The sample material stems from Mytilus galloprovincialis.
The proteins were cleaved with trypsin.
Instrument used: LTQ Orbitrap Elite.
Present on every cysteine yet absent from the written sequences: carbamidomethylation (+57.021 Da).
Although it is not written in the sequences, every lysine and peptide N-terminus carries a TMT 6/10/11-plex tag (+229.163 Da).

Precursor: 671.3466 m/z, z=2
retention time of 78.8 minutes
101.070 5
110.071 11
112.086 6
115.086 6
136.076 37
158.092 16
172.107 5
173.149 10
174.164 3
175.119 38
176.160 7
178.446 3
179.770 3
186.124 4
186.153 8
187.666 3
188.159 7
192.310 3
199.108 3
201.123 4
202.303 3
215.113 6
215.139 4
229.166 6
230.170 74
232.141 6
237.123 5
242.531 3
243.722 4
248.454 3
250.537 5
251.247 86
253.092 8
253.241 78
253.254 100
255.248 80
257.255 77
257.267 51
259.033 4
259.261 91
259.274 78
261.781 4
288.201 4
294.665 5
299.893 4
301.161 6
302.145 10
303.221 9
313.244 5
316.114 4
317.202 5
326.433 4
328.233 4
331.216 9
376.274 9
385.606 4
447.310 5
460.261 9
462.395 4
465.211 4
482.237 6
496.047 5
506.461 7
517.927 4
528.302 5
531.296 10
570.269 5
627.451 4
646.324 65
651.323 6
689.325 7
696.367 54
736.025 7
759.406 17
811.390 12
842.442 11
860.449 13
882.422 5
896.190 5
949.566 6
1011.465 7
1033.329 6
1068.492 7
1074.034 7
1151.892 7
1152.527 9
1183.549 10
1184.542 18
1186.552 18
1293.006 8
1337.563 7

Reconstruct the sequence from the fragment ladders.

The 2+ precursor ion, m/z 671.3466, has neutral mass 1340.679 Da.

Here is the y series, read from the C-terminus and starting from water plus a proton (19.018):
y1 175.119: +156.101 = R
y2 232.141: +57.022 = G
y4 482.237: +250.096 = tentatively S + Y, order unknown
y6 696.367: +214.130 = tentatively L/I + T, order unknown
y7 811.390: +115.023 = D
y8 882.422: +71.032 = A
y9 1011.465: +129.043 = maybe E
From: last y ion; to: whole peptide (MH+); difference: 330.22 = T with the terminal +229.16

b ions read from the N-terminal end; the starting point is a proton (1.007):
b1 331.216: +330.209 = T with the terminal +229.16
b2 460.261: +129.045 = maybe E
b3 531.296: +71.035 = A
b4 646.324: +115.028 = D
b5 759.406: +113.082 = L/I
b6 860.449: +101.043 = T

Sequence with mass gaps: T{129.045}ADLT{250.096}GR. Read L as L or I.

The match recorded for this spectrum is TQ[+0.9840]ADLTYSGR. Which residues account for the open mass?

- Q[+0.9840]: calculated 129.043, observed 129.045
- YS: calculated 250.095, observed 250.096
Its calculated mass is 1340.677 Da, and the precursor gives 1340.679.

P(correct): 0.99
Marked peaks: 175.119 y1 | 232.141 y2 | 482.237 y4 | 696.367 y6 | 811.390 y7 | 882.422 y8 | 1011.465 y9 | 331.216 b1 | 460.261 b2 | 531.296 b3 | 646.324 b4 | 759.406 b5 | 860.449 b6 | 158.092 y1-NH3 | 215.113 y2-NH3 | 301.161 y3-H2O | 302.145 y3-NH3 | 465.211 y4-NH3 | 842.442 b6-H2O | 303.221 a1 | 316.114 int. Q[+0.9840]AD | 112.086 imm. R-NH3 | 136.076 imm. Y | 230.170 cleaved tag